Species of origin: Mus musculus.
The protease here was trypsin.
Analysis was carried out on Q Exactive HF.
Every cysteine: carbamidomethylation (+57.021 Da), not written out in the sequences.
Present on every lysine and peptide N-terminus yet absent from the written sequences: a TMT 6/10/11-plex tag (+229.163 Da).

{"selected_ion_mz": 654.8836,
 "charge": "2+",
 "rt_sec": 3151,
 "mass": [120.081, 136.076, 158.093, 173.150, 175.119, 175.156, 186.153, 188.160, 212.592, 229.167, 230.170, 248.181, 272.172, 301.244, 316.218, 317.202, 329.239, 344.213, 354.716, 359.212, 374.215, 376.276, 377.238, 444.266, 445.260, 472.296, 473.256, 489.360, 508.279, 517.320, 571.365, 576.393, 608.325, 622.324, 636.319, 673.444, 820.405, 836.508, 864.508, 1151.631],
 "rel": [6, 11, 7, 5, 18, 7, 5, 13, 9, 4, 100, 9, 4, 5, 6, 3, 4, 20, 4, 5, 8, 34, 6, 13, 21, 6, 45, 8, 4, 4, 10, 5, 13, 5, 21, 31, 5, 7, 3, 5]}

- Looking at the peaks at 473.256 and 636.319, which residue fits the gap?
  A gap of 163.063 fits tyrosine (Y), residue mass 163.063.

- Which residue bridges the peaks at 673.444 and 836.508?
  The two peaks differ by 163.064; this matches tyrosine (Y), residue mass 163.063.

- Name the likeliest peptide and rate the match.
  NEYPSIK
ID confidence: very strong, 99%

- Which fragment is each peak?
  376.276 = y_1, 489.360 = y_2, 576.393 = y_3, 673.444 = y_4, 836.508 = y_5, 344.213 = b_1, 473.256 = b_2, 636.319 = b_3, 820.405 = b_5, 316.218 = a_1, 445.260 = a_2, 608.325 = a_3, 136.076 = immonium Y, 230.170 = intact tag

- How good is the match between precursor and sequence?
  Since the calculated m/z is 654.8818, the error works out to +2.7 ppm.

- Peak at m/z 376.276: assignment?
  The m/z 376.276 peak is y_1, meaning the last residue (K), charge 1+.

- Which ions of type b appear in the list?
  b1, b2, b3 and b5.